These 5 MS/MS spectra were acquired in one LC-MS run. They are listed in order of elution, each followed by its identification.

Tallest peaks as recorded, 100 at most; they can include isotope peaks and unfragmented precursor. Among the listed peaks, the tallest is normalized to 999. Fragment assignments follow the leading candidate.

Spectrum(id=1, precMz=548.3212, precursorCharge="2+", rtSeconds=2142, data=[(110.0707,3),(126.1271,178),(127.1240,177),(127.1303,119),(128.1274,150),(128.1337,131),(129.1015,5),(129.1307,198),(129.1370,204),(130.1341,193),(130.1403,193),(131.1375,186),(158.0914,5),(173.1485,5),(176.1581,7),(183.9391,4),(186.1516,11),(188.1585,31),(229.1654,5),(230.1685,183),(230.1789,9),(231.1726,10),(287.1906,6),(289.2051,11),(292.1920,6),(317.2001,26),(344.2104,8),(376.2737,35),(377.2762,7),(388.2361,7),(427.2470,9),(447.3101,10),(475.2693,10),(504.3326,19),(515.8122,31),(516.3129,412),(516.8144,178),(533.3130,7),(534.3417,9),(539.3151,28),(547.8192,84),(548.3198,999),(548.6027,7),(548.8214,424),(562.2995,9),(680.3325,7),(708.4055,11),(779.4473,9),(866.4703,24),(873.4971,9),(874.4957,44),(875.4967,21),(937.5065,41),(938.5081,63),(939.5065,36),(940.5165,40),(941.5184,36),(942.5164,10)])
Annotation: 126.1271 [reporter]; 127.1240 [reporter]; 127.1303 [reporter]; 128.1274 [reporter]; 128.1337 [reporter]; 129.1307 [reporter]; 129.1370 [reporter]; 130.1341 [reporter]; 130.1403 [reporter]; 131.1375 [reporter]; 230.1685 [tag ion]; 231.1726 [tag ion iso1]; 289.2051 [a(1)+]; 317.2001 [b(1)+]; 376.2737 [y(1)+]; 377.2762 [y(1)+ iso1]; 388.2361 [b(2)+]; 447.3101 [y(2)+]; 475.2693 [b(3)+]; 534.3417 [y(3)+]; 539.3151 [p-H2O++]; 548.3198 [p++]; 548.8214 [p++ iso1]; 562.2995 [b(4)+]; 708.4055 [y(5)+]; 779.4473 [y(6)+]
Candidate peptides:
1. (tmt)-SASSSAK(tmt)	0.90
Calculated mass: 1094.6337 Da; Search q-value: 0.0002; Stretches of unproven order: none

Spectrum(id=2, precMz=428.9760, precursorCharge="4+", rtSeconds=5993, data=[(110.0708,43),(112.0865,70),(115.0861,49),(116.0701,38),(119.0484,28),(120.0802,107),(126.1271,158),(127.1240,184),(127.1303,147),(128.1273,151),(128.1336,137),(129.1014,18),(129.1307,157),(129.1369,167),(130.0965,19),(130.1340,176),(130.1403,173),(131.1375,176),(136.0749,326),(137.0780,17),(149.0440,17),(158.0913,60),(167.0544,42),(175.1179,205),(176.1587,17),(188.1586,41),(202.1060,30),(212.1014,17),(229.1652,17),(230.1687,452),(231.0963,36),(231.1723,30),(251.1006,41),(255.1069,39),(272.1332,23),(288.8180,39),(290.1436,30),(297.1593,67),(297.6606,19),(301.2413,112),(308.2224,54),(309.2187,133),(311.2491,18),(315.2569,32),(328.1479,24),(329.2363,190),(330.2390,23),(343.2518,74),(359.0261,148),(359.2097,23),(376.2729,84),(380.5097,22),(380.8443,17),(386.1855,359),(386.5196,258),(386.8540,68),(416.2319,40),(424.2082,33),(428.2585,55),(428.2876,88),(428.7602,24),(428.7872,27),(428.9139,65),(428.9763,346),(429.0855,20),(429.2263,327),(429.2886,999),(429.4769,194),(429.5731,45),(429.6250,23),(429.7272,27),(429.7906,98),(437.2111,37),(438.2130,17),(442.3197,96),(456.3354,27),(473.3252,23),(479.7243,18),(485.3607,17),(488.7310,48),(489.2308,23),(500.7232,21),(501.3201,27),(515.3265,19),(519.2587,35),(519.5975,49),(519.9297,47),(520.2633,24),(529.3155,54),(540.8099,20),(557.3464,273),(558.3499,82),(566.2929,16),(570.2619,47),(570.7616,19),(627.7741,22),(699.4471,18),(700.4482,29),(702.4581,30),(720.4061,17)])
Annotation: 112.0865 [Imm-R-NH3]; 120.0802 [Imm-F]; 126.1271 [reporter]; 127.1240 [reporter]; 127.1303 [reporter]; 128.1273 [reporter]; 128.1336 [reporter]; 129.1307 [reporter]; 129.1369 [reporter]; 130.1340 [reporter]; 130.1403 [reporter]; 131.1375 [reporter]; 136.0749 [Imm-Y]; 137.0780 [Imm-Y iso1]; 158.0913 [y(1)-NH3+]; 175.1179 [y(1)+]; 230.1687 [tag ion]; 231.1723 [tag ion iso1]; 272.1332 [y(2)-H2O+]; 288.8180 [y(6)+++]; 290.1436 [y(2)+]; 297.1593 [y(4)++]; 297.6606 [y(4)++ iso1]; 301.2413 [a(1)+]; 329.2363 [b(1)+]; 330.2390 [b(1)+ iso1]; 386.1855 [y(8)+++]; 386.5196 [y(8)+++ iso1]; 386.8540 [y(8)+++ iso2]; 424.2082 [y(6)-NH3++]; 428.9763 [p++++]; 429.2263 [p++++ iso1]; 429.4769 [p++++ iso2]; 429.7272 [p++++ iso3]; 437.2111 [y(3)+]; 438.2130 [y(3)+ iso1]; 442.3197 [b(2)+]; 488.7310 [y(7)-NH3++]; 489.2308 [y(7)-NH3++ iso1]; 557.3464 [b(3)+]; 558.3499 [b(3)+ iso1]; 570.2619 [y(8)-NH3++]; 570.7616 [y(8)-NH3++ iso1]; 627.7741 [y(9)-NH3++]; 720.4061 [b(4)+]
Candidate peptides:
1. (tmt)-VLDYERDRFDR	0.99
Calculated mass: 1711.8845 Da; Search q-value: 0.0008; Stretches of unproven order: R6-D7

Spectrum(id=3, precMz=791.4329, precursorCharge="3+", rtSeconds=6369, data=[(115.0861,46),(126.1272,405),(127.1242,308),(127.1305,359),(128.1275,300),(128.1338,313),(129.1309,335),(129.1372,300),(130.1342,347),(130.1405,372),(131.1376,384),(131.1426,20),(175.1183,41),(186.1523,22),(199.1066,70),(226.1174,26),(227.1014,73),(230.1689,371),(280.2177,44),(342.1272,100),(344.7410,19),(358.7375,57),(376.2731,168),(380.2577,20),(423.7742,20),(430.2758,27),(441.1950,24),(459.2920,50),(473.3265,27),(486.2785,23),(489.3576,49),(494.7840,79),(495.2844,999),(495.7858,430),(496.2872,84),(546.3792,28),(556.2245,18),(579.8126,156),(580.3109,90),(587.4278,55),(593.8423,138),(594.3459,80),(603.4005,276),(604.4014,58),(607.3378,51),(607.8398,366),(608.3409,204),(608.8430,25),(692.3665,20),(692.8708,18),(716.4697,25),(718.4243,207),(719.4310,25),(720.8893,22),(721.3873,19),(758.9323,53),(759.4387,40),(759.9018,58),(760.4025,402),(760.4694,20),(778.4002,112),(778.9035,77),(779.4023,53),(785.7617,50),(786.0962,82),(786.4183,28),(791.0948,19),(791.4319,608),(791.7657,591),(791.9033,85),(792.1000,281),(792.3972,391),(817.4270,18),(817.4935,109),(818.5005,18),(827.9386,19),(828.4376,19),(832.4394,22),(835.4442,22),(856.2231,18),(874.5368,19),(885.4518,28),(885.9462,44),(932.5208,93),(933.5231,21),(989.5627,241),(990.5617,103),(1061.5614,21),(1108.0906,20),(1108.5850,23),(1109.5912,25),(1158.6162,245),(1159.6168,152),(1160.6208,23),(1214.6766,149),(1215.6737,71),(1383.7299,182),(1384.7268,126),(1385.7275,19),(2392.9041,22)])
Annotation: 126.1272 [reporter]; 127.1242 [reporter]; 127.1305 [reporter]; 128.1275 [reporter]; 128.1338 [reporter]; 129.1309 [reporter]; 129.1372 [reporter]; 130.1342 [reporter]; 130.1405 [reporter]; 131.1376 [reporter]; 131.1426 [reporter]; 199.1066 [int PE-CO]; 226.1174 [int PQ]; 227.1014 [int PE]; 230.1689 [tag ion]; 342.1272 [int PED]; 358.7375 [b(2)++]; 376.2731 [y(1)+]; 441.1950 [int PEDV]; 486.2785 [b(5)-H2O++]; 489.3576 [y(2)+]; 495.2844 [b(5)++]; 495.7858 [b(5)++ iso1]; 496.2872 [b(5)++ iso2]; 546.3792 [y(3)+]; 556.2245 [int PEDVD]; 579.8126 [y(9)++]; 580.3109 [y(9)++ iso1]; 587.4278 [b(1)+]; 603.4005 [y(4)+]; 604.4014 [y(4)+ iso1]; 607.8398 [b(7)++]; 608.3409 [b(7)++ iso1]; 608.8430 [b(7)++ iso2]; 692.3665 [y(11)++]; 692.8708 [y(11)++ iso1]; 716.4697 [b(2)+]; 718.4243 [y(5)+]; 719.4310 [y(5)+ iso1]; 720.8893 [b(9)++]; 721.3873 [b(9)++ iso1]; 778.4002 [b(10)++]; 778.9035 [b(10)++ iso1]; 779.4023 [b(10)++ iso2]; 785.7617 [p-NH3+++]; 786.0962 [p-NH3+++ iso1]; 791.4319 [p+++]; 791.7657 [p+++ iso1]; 792.1000 [p+++ iso2]; 817.4935 [y(6)+]; 818.5005 [y(6)+ iso1]; 827.9386 [b(11)++]; 828.4376 [b(11)++ iso1]; 874.5368 [b(4)+]; 885.4518 [b(12)++]; 885.9462 [b(12)++ iso1]; 932.5208 [y(7)+]; 933.5231 [y(7)+ iso1]; 989.5627 [b(5)+]; 990.5617 [b(5)+ iso1]; 1061.5614 [y(8)+]; 1158.6162 [y(9)+]; 1159.6168 [y(9)+ iso1]; 1160.6208 [y(9)+ iso2]; 1214.6766 [b(7)+]; 1215.6737 [b(7)+ iso1]; 1383.7299 [y(11)+]; 1384.7268 [y(11)+ iso1]; 1385.7275 [y(11)+ iso2]
Candidate peptides:
1. (tmt)-K(tmt)EASDPQPEDVDGGLK(tmt)	0.99
Calculated mass: 2371.2840 Da; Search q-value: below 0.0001; Stretches of unproven order: A3-S4, P6-Q7

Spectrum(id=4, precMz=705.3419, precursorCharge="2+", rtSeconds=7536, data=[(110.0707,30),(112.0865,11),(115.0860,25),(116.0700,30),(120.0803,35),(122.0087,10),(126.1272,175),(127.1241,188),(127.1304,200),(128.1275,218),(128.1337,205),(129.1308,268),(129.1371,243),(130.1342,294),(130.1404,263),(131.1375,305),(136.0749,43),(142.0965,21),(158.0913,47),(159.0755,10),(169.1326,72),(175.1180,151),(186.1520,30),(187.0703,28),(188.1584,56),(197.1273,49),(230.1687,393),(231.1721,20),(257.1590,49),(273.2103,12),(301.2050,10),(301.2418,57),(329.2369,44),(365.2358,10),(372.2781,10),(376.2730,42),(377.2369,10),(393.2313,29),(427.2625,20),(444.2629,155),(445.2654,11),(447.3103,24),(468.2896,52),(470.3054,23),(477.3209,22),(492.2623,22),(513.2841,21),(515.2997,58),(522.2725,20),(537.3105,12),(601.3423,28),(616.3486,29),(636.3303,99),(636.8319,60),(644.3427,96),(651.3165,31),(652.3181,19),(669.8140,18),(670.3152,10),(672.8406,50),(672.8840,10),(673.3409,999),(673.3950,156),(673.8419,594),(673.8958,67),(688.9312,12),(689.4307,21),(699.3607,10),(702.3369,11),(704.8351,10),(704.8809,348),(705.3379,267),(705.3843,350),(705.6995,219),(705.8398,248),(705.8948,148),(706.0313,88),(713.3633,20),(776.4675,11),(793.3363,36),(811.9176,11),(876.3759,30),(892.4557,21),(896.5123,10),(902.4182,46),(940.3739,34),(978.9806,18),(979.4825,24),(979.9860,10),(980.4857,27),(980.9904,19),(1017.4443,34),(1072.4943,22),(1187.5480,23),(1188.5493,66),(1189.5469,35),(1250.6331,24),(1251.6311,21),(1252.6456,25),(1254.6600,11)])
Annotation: 112.0865 [Imm-R-NH3]; 126.1272 [reporter]; 127.1241 [reporter]; 127.1304 [reporter]; 128.1275 [reporter]; 128.1337 [reporter]; 129.1308 [reporter]; 129.1371 [reporter]; 130.1342 [reporter]; 130.1404 [reporter]; 131.1375 [reporter]; 158.0913 [y(1)-NH3+]; 175.1180 [y(1)+]; 230.1687 [tag ion]; 231.1721 [tag ion iso1]; 257.1590 [y(2)-NH3+]; 301.2418 [a(1)+]; 329.2369 [b(1)+]; 444.2629 [b(2)+]; 445.2654 [b(2)+ iso1]; 470.3054 [y(4)+]; 515.2997 [b(3)+]; 616.3486 [a(4)+]; 644.3427 [b(4)+]; 673.3409 [p-CH4SO++]; 673.8419 [p-CH4SO++ iso1]; 702.3369 [y(6)-CH4SO+]; 705.3379 [p++]; 705.8398 [p++ iso1]; 793.3363 [b(5)+]; 876.3759 [b(6)-CH4SO+]; 902.4182 [y(8)-CH4SO+]; 940.3739 [b(6)+]; 1017.4443 [y(9)-CH4SO+]; 1072.4943 [b(8)-CH4SO+]
Candidate peptides:
1. (tmt)-VDAEC(mmts)M(ox)PVVR	0.99
Calculated mass: 1408.6716 Da; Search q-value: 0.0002; Stretches of unproven order: P7-V9

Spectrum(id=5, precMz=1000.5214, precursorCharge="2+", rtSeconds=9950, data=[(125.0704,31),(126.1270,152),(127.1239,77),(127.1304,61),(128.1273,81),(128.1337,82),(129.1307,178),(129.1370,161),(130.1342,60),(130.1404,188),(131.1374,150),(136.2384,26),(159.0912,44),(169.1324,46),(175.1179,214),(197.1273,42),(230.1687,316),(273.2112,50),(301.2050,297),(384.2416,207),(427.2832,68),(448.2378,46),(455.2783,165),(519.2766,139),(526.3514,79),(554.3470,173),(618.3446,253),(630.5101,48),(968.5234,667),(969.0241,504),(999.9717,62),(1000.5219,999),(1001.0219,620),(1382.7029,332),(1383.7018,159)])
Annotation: 126.1270 [reporter]; 127.1239 [reporter]; 127.1304 [reporter]; 128.1273 [reporter]; 128.1337 [reporter]; 129.1307 [reporter]; 129.1370 [reporter]; 130.1342 [reporter]; 130.1404 [reporter]; 131.1374 [reporter]; 159.0912 [Imm-W]; 169.1324 [int VP-CO]; 175.1179 [y(1)+]; 197.1273 [int VP]; 230.1687 [tag ion]; 273.2112 [a(1)+]; 301.2050 [b(1)+]; 384.2416 [b(2)-CH4SO+]; 448.2378 [b(2)+]; 455.2783 [b(3)-CH4SO+]; 519.2766 [b(3)+]; 554.3470 [b(4)-CH4SO+]; 618.3446 [b(4)+]; 968.5234 [p-CH4SO++]; 969.0241 [p-CH4SO++ iso1]; 1000.5219 [p++]; 1001.0219 [p++ iso1]; 1382.7029 [y(13)+]; 1383.7018 [y(13)+ iso1]
Candidate peptides:
1. (tmt)-AM(ox)AVPWEGGPVLSAVDR	0.90
Calculated mass: 1999.0400 Da; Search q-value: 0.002; Stretches of unproven order: P5-D16

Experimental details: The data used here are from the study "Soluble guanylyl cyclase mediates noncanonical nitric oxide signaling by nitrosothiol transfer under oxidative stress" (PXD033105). Organisms in this study: Mus musculus and Rattus norvegicus. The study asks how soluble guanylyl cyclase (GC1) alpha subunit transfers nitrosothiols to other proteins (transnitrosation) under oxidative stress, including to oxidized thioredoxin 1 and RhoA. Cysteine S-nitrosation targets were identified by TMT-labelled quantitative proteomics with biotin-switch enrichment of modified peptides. Cleaved with trypsin. Source instrument: Q Exactive HF.